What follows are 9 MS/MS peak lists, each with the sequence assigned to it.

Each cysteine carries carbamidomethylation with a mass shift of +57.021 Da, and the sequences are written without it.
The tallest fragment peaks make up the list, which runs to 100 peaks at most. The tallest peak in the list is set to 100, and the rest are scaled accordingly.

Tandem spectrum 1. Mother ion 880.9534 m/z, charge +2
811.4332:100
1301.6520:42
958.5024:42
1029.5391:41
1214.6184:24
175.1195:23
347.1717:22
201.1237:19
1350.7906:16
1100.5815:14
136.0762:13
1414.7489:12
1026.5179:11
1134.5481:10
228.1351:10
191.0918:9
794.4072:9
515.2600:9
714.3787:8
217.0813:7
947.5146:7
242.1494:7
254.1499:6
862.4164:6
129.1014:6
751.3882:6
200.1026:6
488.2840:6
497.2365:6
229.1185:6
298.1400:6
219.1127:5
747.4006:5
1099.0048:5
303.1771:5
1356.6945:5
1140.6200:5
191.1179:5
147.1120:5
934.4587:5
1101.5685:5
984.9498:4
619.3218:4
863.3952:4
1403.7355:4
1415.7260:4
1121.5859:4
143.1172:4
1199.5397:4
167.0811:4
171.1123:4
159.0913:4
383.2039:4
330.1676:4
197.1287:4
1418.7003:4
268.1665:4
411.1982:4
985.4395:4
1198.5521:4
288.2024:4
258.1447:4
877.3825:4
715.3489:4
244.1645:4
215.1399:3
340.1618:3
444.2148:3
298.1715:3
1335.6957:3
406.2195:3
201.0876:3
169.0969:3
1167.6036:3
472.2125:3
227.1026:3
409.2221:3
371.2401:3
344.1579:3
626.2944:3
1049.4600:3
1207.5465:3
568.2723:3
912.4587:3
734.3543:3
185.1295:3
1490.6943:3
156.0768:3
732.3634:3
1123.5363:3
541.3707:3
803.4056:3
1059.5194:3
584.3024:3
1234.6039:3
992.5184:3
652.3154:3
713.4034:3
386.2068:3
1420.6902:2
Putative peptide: FAQLSNAAFPPELAER
Assignment confidence: 0.99
Annotated peaks:
175.1195  y1
185.1295  LA internal
191.1179  a2
200.1026  AQ internal
201.0876  AE internal
201.1237  LS internal
219.1127  b2
227.1026  PE internal
242.1494  QL internal
344.1579  SNAA internal
347.1717  b3
386.2068  LSNA internal
488.2840  y4
714.3787  y6
715.3489  b7-NH3
732.3634  b7
794.4072  y7-NH3
803.4056  b8
811.4332  y7
958.5024  y8
1029.5391  y9
1100.5815  y10
1214.6184  y11
1301.6520  y12
1414.7489  y13

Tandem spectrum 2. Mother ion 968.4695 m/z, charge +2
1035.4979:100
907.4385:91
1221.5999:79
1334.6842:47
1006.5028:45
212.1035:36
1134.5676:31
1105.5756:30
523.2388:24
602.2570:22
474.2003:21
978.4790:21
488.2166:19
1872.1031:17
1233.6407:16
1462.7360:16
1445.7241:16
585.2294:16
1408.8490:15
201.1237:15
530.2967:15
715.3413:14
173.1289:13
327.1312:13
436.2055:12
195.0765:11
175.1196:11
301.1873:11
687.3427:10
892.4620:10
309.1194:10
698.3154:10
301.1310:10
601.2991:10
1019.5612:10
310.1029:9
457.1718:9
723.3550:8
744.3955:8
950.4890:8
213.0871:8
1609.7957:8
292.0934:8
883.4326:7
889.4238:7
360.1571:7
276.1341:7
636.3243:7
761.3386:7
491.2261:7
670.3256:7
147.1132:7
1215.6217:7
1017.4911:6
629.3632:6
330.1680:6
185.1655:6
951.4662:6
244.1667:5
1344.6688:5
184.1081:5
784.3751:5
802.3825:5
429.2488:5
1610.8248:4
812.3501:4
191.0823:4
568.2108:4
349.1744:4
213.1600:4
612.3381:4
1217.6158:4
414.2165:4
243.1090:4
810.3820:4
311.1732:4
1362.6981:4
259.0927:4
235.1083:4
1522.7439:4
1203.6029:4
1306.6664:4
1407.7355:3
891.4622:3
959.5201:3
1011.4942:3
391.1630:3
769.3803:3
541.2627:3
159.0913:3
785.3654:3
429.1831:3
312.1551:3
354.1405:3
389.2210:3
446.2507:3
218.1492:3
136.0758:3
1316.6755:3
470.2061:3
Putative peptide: NPDFQLSVGAPSSLSSSDK
Assignment confidence: 0.99
Annotated peaks:
147.1132  y1
173.1289  LS-CO internal
184.1081  a2
195.0765  b2-NH3
201.1237  LS internal
212.1035  b2
213.0871  PD internal
276.1341  FQ internal
309.1194  b3-H2O
310.1029  b3-NH3
327.1312  b3
349.1744  y3
360.1571  PDF internal
389.2210  FQL internal
391.1630  DFQ internal
436.2055  y4
457.1718  b4-NH3
474.2003  b4
488.2166  PDFQ internal
523.2388  y5
585.2294  b5-NH3
601.2991  PDFQL internal
602.2570  b5
636.3243  y6
698.3154  b6-NH3
715.3413  b6
723.3550  y7
802.3825  b7
810.3820  y8
883.4326  b8-H2O
889.4238  y9-H2O
907.4385  y9
978.4790  y10
1011.4942  b10-H2O
1017.4911  y11-H2O
1035.4979  y11
1134.5676  y12
1221.5999  y13
1316.6755  y14-H2O
1334.6842  y14
1445.7241  y15-NH3
1462.7360  y15

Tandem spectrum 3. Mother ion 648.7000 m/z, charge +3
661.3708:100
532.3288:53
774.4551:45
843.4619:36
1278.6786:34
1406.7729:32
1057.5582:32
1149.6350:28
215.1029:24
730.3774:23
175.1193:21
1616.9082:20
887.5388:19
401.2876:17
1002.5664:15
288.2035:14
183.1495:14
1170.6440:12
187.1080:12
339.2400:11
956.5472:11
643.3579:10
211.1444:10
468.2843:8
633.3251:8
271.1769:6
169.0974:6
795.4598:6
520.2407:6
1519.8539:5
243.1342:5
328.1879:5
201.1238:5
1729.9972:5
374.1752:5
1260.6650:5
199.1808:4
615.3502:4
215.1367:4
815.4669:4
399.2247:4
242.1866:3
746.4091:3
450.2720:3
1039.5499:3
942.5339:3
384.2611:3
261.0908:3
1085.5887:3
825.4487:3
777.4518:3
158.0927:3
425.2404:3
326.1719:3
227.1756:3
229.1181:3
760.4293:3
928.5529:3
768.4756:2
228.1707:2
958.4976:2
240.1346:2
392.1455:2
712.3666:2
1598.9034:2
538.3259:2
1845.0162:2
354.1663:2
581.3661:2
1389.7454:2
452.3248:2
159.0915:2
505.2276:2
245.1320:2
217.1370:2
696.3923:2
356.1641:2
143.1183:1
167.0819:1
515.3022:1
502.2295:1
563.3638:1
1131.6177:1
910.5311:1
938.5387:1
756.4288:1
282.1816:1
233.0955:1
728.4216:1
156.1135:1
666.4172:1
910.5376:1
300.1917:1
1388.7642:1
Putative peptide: VDLPLKEFDLLEMLLR
Assignment confidence: 0.99
Annotated peaks:
158.0927  y1-NH3
175.1193  y1
183.1495  LP-CO internal
187.1080  a2
199.1808  LL-CO internal
201.1238  DL-CO internal
211.1444  LP internal
215.1029  b2
217.1370  ML-CO internal
227.1756  LL internal
229.1181  DL internal
233.0955  EM-CO internal
242.1866  LK internal
243.1342  LE internal
245.1320  ML internal
261.0908  EM internal
271.1769  y2-NH3
288.2035  y2
300.1917  a3
326.1719  DLP internal
328.1879  b3
339.2400  PLK internal
356.1641  LEM-H2O internal
374.1752  LEM internal
384.2611  y3-NH3
392.1455  EFD internal
401.2876  y3
425.2404  b4
452.3248  LPLK internal
468.2843  PLKE internal
505.2276  EFDL internal
515.3022  y4-NH3
520.2407  KEFD internal
532.3288  y4
538.3259  b5
615.3502  PLKEF internal
643.3579  y5-H2O
661.3708  y5
666.4172  b6
730.3774  PLKEFD internal
760.4293  y12^2
774.4551  y6
777.4518  b7-H2O
795.4598  b7
887.5388  y7
942.5339  b8
1002.5664  y8
1039.5499  b9-H2O
1057.5582  b9
1131.6177  y9-H2O
1149.6350  y9
1170.6440  b10
1260.6650  y10-H2O
1278.6786  y10
1388.7642  y11-H2O
1389.7454  y11-NH3
1406.7729  y11
1519.8539  y12
1598.9034  y13-H2O
1616.9082  y13
1729.9972  y14
1845.0162  y15

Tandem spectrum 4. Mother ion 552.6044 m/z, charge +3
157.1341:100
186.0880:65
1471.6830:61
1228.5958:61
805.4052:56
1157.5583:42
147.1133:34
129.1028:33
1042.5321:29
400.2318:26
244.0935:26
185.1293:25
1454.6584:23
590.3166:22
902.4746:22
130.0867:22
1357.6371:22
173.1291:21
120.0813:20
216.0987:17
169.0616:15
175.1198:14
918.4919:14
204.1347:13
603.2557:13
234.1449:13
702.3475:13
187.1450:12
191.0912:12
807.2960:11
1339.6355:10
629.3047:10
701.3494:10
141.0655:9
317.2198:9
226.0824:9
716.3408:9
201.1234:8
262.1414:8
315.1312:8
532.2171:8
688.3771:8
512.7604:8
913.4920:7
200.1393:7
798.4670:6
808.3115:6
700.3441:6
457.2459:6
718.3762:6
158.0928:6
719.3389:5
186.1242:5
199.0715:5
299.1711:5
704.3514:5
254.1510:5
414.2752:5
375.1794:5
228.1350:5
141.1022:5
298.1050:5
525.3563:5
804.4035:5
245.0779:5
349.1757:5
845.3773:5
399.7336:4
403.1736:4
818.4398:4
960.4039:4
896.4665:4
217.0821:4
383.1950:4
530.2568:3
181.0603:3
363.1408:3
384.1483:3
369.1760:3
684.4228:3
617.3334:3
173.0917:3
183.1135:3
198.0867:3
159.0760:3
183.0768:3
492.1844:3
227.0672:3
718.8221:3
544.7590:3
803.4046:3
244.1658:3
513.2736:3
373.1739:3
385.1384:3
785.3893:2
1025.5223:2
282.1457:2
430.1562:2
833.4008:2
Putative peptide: ALNEADEDNNRGPLK
Assignment confidence: 0.99
Annotated peaks:
129.1028  y1-H2O
130.0867  y1-NH3
147.1133  y1
157.1341  a2
185.1293  b2
282.1457  b3-NH3
299.1711  b3
315.1312  NEA internal
399.7336  y7^2
414.2752  y4
430.1562  NEAD internal
457.2459  y8^2
512.7604  y9-H2O^2
684.4228  y6
798.4670  y7
896.4665  y8-NH3
913.4920  y8
1042.5321  y9
1157.5583  y10
1228.5958  y11
1339.6355  y12-H2O
1357.6371  y12
1454.6584  y13-NH3
1471.6830  y13

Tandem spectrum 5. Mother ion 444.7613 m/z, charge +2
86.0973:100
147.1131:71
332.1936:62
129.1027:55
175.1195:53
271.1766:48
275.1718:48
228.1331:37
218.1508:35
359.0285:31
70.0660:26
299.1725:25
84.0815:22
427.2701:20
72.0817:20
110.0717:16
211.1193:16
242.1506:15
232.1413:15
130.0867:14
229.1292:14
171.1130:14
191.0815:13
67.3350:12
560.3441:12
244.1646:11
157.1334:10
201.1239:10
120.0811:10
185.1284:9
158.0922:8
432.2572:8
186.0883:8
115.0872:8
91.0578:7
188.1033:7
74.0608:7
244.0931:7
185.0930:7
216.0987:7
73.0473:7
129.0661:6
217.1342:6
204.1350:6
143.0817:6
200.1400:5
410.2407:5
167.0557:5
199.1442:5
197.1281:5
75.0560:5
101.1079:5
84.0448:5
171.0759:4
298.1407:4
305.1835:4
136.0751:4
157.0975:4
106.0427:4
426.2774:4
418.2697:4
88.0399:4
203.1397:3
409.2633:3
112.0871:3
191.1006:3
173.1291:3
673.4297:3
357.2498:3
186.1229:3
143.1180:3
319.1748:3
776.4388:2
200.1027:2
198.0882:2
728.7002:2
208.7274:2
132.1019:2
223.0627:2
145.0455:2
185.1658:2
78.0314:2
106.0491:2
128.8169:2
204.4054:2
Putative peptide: NTLAALTGK
Assignment confidence: 0.99
Annotated peaks:
74.0608  immonium T
84.0815  immonium K-NH3
86.0973  immonium L/I
101.1079  immonium K
129.1027  y1-H2O
130.0867  y1-NH3
147.1131  y1
186.1229  y2-H2O
188.1033  a2
198.0882  b2-H2O
201.1239  y4-NH3^2
204.1350  y2
216.0987  b2
305.1835  y3
418.2697  y4
560.3441  y6
673.4297  y7

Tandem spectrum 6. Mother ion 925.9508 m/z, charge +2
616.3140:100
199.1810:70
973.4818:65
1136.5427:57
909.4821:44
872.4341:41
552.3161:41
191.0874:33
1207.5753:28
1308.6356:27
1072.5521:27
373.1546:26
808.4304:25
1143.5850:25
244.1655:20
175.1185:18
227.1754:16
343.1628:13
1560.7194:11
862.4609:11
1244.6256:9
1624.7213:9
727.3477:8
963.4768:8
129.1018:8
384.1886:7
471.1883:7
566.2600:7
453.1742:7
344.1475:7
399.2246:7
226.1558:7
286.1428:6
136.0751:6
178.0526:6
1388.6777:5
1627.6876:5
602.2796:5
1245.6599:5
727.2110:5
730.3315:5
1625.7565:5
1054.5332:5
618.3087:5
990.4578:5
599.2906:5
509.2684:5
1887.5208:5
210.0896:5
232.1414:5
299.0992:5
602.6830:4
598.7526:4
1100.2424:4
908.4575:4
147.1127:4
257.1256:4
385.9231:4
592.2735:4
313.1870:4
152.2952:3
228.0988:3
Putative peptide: LIGDGSTAYTGAQPM(+15.99)QPK
Assignment confidence: 0.99
Annotated peaks:
129.1018  y1-H2O
136.0751  immonium Y
147.1127  y1
199.1810  a2
226.1558  y2-H2O
227.1754  b2
244.1655  y2
257.1256  GAQ internal
286.1428  IGD internal
343.1628  IGDG internal
373.1546  QPM(+15.99) internal
399.2246  b4
552.3161  y5-CH4SO
599.2906  y5-NH3
616.3140  y5
727.3477  y6-NH3
808.4304  y8-CH4SO
872.4341  y8
909.4821  y9-CH4SO
973.4818  y9
1136.5427  y10
1143.5850  y11-CH4SO
1207.5753  y11
1244.6256  y12-CH4SO
1308.6356  y12
1388.6777  y14-CH4SO
1624.7213  y16

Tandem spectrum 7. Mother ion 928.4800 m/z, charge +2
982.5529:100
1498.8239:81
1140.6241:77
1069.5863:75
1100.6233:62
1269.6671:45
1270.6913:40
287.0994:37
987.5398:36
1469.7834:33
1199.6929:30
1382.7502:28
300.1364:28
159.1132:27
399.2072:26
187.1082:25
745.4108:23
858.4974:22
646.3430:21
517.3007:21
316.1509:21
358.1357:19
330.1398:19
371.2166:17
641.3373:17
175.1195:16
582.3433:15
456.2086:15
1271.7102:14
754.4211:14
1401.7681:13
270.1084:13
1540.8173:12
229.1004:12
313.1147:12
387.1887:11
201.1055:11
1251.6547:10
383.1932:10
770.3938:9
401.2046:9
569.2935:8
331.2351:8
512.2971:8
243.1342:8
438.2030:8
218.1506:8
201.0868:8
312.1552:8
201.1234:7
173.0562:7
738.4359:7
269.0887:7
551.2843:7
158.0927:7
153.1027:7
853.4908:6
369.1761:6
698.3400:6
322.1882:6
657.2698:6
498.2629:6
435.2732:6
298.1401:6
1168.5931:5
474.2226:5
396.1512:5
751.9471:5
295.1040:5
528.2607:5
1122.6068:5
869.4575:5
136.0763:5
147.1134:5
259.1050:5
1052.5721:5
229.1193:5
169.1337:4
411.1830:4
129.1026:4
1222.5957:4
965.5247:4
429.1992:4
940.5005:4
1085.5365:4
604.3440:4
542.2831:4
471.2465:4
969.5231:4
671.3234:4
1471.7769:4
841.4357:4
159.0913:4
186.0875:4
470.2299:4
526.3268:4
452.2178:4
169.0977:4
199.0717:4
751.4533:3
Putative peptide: SVEASLEASPFGVFLFR
Assignment confidence: 0.99
Annotated peaks:
158.0927  y1-NH3
159.1132  a2
169.0977  b2-H2O
175.1195  y1
187.1082  b2
201.0868  EA internal
201.1234  SL internal
229.1193  VE internal
243.1342  LE internal
298.1401  b3-H2O
316.1509  b3
322.1882  y2
369.1761  b4-H2O
387.1887  b4
401.2046  EASL internal
435.2732  y3
456.2086  b5-H2O
474.2226  b5
569.2935  b6-H2O
582.3433  y4
698.3400  b7-H2O
738.4359  y6
965.5247  y8-NH3
982.5529  y8
1069.5863  y9
1122.6068  y10-H2O
1140.6241  y10
1251.6547  y11-H2O
1269.6671  y11
1382.7502  y12
1469.7834  y13
1540.8173  y14

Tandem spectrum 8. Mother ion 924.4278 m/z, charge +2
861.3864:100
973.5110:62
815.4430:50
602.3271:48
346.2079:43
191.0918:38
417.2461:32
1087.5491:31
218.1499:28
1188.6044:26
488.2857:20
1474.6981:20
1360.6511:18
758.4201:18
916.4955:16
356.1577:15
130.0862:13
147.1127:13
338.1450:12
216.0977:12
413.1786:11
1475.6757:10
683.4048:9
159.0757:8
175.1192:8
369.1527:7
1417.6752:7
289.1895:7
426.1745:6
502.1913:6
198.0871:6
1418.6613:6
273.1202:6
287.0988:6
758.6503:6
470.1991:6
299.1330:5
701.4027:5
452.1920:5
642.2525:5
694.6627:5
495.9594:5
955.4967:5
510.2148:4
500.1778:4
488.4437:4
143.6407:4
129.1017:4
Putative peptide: GTGGTGGGDTNGTGGVNAAGAAK
Assignment confidence: 0.99
Annotated peaks:
129.1017  y1-H2O
130.0862  y1-NH3
147.1127  y1
159.0757  b2
198.0871  b3-H2O
216.0977  b3
218.1499  y2
273.1202  b4
287.0988  GGGD internal
289.1895  y3
346.2079  y4
356.1577  b5-H2O
413.1786  b6-H2O
417.2461  y5
470.1991  b7-H2O
488.2857  y6
602.3271  y7
642.2525  b9-H2O
701.4027  y8
758.4201  y9
815.4430  y10
916.4955  y11
955.4967  y12-H2O
973.5110  y12
1087.5491  y13
1188.6044  y14
1360.6511  y16
1417.6752  y17
1474.6981  y18

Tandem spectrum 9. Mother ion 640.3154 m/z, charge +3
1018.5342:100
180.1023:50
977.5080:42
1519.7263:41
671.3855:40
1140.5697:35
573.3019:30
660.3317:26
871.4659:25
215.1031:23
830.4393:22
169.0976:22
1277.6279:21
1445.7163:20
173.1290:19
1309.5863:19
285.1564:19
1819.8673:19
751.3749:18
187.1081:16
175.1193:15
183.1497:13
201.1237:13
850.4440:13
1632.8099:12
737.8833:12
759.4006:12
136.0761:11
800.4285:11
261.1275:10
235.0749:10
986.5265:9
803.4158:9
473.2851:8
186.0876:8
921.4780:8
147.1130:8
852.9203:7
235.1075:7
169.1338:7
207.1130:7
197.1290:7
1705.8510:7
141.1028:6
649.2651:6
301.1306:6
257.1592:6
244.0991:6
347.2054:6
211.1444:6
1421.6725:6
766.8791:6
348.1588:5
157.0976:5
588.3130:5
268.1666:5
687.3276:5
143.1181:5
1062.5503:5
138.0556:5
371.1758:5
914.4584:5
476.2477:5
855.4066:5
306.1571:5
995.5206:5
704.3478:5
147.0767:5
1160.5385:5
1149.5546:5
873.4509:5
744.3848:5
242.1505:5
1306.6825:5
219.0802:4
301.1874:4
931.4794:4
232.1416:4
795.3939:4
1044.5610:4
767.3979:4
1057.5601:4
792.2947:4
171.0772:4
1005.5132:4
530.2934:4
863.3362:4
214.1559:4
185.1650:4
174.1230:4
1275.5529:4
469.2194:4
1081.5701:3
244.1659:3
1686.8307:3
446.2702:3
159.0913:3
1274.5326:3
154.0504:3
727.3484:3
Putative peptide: VDATSPAHYFAVSPETAR
Assignment confidence: 0.99
Annotated peaks:
136.0761  immonium Y
175.1193  y1
187.1081  a2
215.1031  b2
306.1571  PAH internal
347.2054  y3
469.2194  PAHY internal
476.2477  y4
573.3019  y5
660.3317  y6
687.3276  PAHYFA internal
759.4006  y7
766.8791  y14^2
830.4393  y8
852.9203  y16^2
977.5080  y9
1140.5697  y10
1160.5385  b11
1277.6279  y11
1445.7163  y13
1686.8307  y16-H2O
1819.8673  y17

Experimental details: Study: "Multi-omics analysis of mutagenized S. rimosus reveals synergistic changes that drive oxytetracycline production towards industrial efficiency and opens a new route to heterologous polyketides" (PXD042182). Species of origin: Streptomyces rimosus subsp. rimosus. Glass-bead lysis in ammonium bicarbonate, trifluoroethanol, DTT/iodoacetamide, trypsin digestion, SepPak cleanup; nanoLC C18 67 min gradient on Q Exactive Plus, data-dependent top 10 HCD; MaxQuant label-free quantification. Digestion protease: trypsin. These are deconvoluted peaks, so an ion of higher charge, the precursor included, can appear at its 1+ m/z.